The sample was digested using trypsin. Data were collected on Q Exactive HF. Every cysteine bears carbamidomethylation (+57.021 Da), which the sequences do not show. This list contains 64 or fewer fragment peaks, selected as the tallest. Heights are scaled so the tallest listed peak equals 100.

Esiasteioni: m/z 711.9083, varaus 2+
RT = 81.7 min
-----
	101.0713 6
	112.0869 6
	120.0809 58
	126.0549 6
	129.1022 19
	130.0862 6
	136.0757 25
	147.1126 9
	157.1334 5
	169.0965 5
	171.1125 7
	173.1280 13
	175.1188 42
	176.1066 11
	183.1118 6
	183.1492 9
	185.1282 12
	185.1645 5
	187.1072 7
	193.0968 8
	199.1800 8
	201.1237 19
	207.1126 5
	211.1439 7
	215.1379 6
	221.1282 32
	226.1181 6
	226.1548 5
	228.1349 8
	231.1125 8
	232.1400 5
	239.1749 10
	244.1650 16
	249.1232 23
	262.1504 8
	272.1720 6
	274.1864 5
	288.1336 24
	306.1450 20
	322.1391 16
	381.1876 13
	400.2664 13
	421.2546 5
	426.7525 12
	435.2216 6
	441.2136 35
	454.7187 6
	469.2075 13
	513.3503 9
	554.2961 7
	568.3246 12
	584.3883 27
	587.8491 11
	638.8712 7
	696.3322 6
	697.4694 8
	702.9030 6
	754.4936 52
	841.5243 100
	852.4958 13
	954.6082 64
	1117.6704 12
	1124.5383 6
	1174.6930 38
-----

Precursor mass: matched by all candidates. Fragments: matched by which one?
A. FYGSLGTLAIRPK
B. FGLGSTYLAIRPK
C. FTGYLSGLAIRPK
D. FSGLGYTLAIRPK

Which one? C, FTGYLSGLAIRPK.

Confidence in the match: almost certain
Peak labels: immonium R-NH3 at 112.0869 | immonium F at 120.0809 | y1-H2O at 129.1022 | y1-NH3 at 130.0862 | immonium Y at 136.0757 | y1 at 147.1126 | internal-LA-CO at 157.1334 | internal-GL at 171.1125 | internal-LS-CO at 173.1280 | internal-LS-H2O at 183.1118 | internal-LA at 185.1282 | internal-LS at 201.1237 | a2 at 221.1282 | y2-H2O at 226.1548 | b2-H2O at 231.1125 | y2 at 244.1650 | b2 at 249.1232 | b3-H2O at 288.1336 | b3 at 306.1450 | internal-TGY at 322.1391 | y3 at 400.2664 | internal-TGYL at 435.2216 | a4 at 441.2136 | b4 at 469.2075 | y4 at 513.3503 | y5 at 584.3883 | y11++ at 587.8491 | y6 at 697.4694 | prec-H2O++ at 702.9030 | y7 at 754.4936 | y8 at 841.5243 | y9 at 954.6082 | y10 at 1117.6704 | y11 at 1174.6930